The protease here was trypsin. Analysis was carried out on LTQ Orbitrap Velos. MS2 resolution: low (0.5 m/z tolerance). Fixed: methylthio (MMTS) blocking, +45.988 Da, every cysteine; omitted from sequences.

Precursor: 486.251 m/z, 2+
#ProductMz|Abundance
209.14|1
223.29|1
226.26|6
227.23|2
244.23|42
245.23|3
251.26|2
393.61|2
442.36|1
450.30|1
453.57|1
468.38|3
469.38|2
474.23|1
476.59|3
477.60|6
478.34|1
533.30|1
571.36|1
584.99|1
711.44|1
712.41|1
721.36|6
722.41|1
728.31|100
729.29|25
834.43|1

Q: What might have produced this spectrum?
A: HIQAYDPK
Probability correct: 0.99

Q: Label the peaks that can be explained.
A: 226.26 [y2-H2O]; 244.23 [y2]; 251.26 [b2]; 450.30 [b4]; 721.36 [y6]; 722.41 [y6 iso1]; 728.31 [b6]; 729.29 [b6 iso1]

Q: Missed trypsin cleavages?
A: No.

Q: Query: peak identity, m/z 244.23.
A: m/z 244.23 is assigned as y2, that is, the last 2 residues (PK), charge 1+.

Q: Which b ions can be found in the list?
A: b2, b4 and b6.